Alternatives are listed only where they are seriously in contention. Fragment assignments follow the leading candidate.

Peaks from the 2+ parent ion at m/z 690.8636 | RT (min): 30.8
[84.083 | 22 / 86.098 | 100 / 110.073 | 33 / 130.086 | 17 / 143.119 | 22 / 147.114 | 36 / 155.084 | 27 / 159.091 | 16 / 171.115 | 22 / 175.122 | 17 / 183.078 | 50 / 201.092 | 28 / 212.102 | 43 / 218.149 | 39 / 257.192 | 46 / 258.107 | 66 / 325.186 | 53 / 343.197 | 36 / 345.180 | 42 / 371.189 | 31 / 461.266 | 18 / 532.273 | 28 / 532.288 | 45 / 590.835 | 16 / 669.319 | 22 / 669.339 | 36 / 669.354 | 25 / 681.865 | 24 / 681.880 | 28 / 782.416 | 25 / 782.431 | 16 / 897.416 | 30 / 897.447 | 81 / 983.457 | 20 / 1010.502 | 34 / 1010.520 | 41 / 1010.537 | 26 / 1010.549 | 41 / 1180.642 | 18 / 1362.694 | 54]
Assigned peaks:
86.10 → imm. L/I
110.07 → imm. H
130.09 → y1-17
147.11 → y1
159.09 → imm. W
183.08 → b2-18
218.15 → y2
258.11 → b3
343.20 → a4
371.19 → b4
532.29 → y5
590.84 → y11^2+
669.35 → y6
681.87 → precursor-18^2+
782.43 → y7
897.45 → y8
1010.54 → y9
1180.64 → y11
Sequences that fit: {"EAGLLDLHAGWAK": "50%", "EAGLIDLHAGWAK": "50%"}
These differ only by I and L, which have the same mass.

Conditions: The sample is from Streptomyces globisporus. Streptomyces isolates from the rhizosphere of wild medicinal plants are screened for novel bioactive compounds, with shotgun proteomics used to support discovery and characterization. Isolates were grown in ISP-4 broth for three days and their intracellular proteins were profiled. Mycelium sonicated in ammonium bicarbonate, TCA/acetone precipitation, DTT reduction, iodoacetamide alkylation, trypsin/LysC digestion; microflow C18 LC (90 min gradient) on a TripleTOF 5600, positive ESI, data-dependent acquisition. Sample conditions: material: mycelium; setting: rhizosphere isolate of wild medicinal plants; medium: ISP-4 broth; time: 3 days growth; extract: intracellular proteins, tryptic digest. Digestion protease: trypsin. Instrument = TripleTOF 5600.